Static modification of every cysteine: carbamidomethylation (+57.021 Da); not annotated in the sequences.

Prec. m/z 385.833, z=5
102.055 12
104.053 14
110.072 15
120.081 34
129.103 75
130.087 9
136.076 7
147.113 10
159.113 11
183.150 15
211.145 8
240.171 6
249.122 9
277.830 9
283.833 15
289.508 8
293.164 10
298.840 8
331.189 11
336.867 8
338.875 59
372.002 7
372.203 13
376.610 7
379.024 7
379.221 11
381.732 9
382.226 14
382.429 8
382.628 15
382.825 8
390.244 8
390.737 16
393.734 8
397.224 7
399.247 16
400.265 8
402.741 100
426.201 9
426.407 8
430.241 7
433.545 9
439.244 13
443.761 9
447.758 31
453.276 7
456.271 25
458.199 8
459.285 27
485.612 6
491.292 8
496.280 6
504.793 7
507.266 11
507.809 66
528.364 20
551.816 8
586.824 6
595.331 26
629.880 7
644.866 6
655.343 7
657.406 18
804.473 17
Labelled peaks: {"147.113": "y1 +K", "400.265": "y3 +RP", "528.364": "y4 +K", "657.406": "y5 +E", "804.473": "y6 +F", "402.741": "y6²⁺", "459.285": "y7²⁺ +L", "507.809": "y8²⁺ +P", "338.875": "y8³⁺", "129.103": "b2²⁺ +KK", "399.247": "b7²⁺", "456.271": "b8²⁺ +N", "504.793": "b9²⁺ +P", "336.867": "b9³⁺", "130.087": "y1-NH3", "393.734": "y6-H2O²⁺", "240.171": "b2-NH3", "390.244": "b7-H2O²⁺", "390.737": "b7-NH3²⁺", "447.758": "b8-NH3²⁺", "496.280": "b9-NH3²⁺", "382.429": "parent-NH3⁵⁺", "183.150": "internal-PL-CO", "211.145": "internal-PL", "655.343": "internal-PEKVSN", "102.055": "Imm-E", "120.081": "Imm-F", "382.628": "parent-NH3⁵⁺ M+1"}
Proposed peptide: KKPEKVSNPLFEKRPK (confidence 99%)
Modified residues: none
Calculated monoisotopic mass: 1924.1258 Da
Share of listed intensity explained: 65%
Bonds covered: 9 of 15
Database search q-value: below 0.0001
Measured neutral mass: 1924.129 Da
Order not fixed by the main ion series: P3-S7, R14-P15

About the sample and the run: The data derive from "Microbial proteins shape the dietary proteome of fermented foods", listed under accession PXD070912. The sample: material: tempeh; extract: SDS lysate, S-Trap tryptic peptides. Digestion protease: trypsin. Fragmentation: HCD; instrument: Orbitrap Exploris 480.